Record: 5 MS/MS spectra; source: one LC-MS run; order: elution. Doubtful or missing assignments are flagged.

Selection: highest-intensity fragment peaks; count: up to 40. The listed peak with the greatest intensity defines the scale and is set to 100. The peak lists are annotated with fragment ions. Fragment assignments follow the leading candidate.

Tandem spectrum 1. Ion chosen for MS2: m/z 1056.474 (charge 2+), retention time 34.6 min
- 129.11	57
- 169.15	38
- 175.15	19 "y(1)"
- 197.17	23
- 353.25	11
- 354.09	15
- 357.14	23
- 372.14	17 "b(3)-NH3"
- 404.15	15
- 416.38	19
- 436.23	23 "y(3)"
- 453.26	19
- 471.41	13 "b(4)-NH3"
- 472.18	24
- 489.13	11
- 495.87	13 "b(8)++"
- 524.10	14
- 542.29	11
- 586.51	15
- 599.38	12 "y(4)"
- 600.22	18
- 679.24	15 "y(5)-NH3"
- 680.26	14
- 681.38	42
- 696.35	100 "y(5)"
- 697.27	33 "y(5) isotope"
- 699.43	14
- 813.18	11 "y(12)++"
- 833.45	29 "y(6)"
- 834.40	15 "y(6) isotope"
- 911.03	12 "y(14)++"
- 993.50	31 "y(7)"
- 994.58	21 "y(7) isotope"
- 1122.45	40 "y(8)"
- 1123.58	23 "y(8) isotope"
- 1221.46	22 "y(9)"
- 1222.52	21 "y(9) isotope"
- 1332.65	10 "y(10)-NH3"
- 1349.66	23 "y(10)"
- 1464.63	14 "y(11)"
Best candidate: YKPVC(cam)N(deam)QVEC(cam)HPYFNR (fairly confident)
Modified residues: carbamidomethylation on C5, deamidation on N6 and carbamidomethylation on C10 | Formula: C93H134N26O27S2 | Stretches of unproven order: Y1-K2, P3-V4, F14-N15

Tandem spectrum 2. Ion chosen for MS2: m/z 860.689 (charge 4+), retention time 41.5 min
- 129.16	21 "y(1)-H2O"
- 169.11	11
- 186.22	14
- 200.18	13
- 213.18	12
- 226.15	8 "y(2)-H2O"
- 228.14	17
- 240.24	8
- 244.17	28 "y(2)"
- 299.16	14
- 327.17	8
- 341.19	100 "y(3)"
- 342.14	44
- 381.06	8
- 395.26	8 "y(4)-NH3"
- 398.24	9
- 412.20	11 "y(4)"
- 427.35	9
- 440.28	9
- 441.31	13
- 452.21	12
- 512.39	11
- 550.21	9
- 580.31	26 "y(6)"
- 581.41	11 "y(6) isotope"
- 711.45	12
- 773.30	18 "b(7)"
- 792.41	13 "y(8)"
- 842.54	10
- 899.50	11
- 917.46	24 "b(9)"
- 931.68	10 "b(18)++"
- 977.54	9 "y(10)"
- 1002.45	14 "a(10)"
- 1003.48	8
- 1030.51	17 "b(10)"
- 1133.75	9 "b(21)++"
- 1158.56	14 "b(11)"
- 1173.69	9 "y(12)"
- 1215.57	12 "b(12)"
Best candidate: GSIDREDGSLQGPIGNQHIYQPVGKPDPAAPPK selected as M+1 (fairly confident)
Modified residues: none | Formula: C150H236N44O49 | Stretches of unproven order: G1-D7, G8-S9, P13-H18, I19-Q21, P22-V23, G24-K25, P26-D27, P28-A29, P32-K33

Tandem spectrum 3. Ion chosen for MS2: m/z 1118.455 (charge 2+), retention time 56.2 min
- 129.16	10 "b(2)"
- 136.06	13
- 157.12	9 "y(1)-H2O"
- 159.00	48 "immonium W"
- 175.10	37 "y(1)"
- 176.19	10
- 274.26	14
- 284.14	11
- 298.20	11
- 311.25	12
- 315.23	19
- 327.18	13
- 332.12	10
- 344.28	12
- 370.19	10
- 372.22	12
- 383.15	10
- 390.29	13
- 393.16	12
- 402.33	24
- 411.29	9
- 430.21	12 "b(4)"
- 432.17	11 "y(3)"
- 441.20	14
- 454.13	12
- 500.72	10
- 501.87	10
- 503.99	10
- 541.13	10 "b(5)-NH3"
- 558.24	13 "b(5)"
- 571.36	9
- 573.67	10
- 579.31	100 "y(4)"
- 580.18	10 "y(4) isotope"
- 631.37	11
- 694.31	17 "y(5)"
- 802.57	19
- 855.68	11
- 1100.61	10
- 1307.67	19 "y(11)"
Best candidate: AGDWQC(cam)PNPGC(cam)GNQN(deam)FAWR (fairly confident)
Modified residues: carbamidomethylation on C6, carbamidomethylation on C11 and deamidation on N15 | Formula: C95H130N30O30S2 | Stretches of unproven order: A1-G2, D3-W4, C6-N8, P9-Q14, A17-W18

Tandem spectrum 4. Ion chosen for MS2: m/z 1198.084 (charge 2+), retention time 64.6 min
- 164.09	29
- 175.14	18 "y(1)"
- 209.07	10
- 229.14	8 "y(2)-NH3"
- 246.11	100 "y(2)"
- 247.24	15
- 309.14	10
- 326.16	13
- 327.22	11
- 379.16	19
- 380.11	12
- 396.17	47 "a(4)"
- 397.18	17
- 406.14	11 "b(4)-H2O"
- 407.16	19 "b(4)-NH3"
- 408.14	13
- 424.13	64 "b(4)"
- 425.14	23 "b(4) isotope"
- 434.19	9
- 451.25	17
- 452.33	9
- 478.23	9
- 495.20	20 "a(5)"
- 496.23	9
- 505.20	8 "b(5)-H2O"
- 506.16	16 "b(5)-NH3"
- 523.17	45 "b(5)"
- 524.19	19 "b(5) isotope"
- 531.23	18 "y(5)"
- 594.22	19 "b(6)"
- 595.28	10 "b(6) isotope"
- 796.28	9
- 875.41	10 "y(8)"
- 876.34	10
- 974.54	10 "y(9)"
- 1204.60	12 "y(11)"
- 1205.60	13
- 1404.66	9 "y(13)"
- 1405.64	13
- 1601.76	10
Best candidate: N(deam)GNHVANSPVSIMVVQSEIGDAR (leaning); NGN(deam)HVANSPVSIMVVQSEIGDAR (doubtful)
Too few site-determining ions to place the modification firmly.

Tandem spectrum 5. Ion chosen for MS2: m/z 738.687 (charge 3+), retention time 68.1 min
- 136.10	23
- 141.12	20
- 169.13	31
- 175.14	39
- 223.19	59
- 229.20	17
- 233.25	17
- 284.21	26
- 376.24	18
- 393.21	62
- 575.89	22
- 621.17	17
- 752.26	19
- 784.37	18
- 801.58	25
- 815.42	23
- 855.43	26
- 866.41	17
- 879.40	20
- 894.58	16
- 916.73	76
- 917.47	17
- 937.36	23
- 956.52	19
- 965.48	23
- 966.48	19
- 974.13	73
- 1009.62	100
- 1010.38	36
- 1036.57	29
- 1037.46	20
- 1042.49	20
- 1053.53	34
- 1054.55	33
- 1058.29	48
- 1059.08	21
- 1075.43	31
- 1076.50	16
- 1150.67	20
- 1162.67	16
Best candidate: unidentified

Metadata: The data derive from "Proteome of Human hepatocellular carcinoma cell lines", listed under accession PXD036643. Organism(s): Homo sapiens. Cells lysed in T-PER with sonication, FASP trypsin digestion, high-pH reversed-phase tip fractionation into six fractions; nanoLC C18 80-min gradient on Orbitrap Fusion Lumos, DDA with HCD and ion-trap MS2. The proteins had been digested by trypsin. Method used for fragmentation: HCD. Low-resolution MS/MS; allow 0.5 m/z on fragment masses.